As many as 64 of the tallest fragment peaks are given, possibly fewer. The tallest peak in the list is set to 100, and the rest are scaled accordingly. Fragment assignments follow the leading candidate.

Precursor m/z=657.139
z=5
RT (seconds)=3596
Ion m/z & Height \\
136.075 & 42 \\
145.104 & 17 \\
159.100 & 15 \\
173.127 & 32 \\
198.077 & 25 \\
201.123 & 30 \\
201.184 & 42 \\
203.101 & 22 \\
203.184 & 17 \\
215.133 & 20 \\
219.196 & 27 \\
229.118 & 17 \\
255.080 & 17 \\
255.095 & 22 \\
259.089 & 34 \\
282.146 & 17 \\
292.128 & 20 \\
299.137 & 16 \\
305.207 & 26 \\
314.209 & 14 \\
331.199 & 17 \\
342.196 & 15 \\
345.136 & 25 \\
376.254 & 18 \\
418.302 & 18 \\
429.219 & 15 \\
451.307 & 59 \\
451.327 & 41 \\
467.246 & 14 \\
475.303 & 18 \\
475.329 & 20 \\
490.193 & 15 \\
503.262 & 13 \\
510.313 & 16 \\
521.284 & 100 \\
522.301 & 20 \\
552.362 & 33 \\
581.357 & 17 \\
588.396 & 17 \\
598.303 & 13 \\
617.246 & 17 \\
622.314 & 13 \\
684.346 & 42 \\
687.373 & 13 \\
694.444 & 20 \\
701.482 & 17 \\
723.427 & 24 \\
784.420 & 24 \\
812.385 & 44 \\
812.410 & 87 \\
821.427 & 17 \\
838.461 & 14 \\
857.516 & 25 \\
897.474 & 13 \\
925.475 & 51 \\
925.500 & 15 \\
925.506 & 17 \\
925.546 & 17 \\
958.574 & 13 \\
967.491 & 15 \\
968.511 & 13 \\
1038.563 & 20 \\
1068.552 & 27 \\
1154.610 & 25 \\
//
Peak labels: y1 +K(itraq8) = 451.327 | y2 +T = 552.362 | y4 +GN = 723.427 | y5 +N(deam) = 838.461 | y6 +E = 967.491 | y7 +T = 1068.552 | b2 +(itraq8)-TD = 521.284 | b3 +Y = 684.346 | b4 +Q = 812.410 | b5 +L = 925.500 | b6 +I = 1038.563 | y5-NH3 = 821.427 | immonium Y = 136.075
First choice: (itraq8)-TDYQLIDISEDGFVSLLTEN(deam)GNTK(itraq8)
Certainty: probable, 85%
Next best: other, outside chance, 15%
Modified residues: an iTRAQ 8-plex tag on the N-terminus, deamidation on N20 and an iTRAQ 8-plex tag on K24; Elemental formula: C130[13C]14H229N33[15N]2O51; Explained intensity: 31%; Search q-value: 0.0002; Observed mass: 3280.659 Da; Order not fixed by the main ion series: T1-D2, D7-L17, G21-N22

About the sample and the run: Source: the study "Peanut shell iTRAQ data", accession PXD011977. In terms of species, the sample is from Arachis hypogaea. Recorded for this sample: run type: fraction series; material: shell; extract: high-pH reversed-phase peptide fraction; itraq channels: mixed treatment conditions. Digestion was done with trypsin. Data acquired on TripleTOF 5600.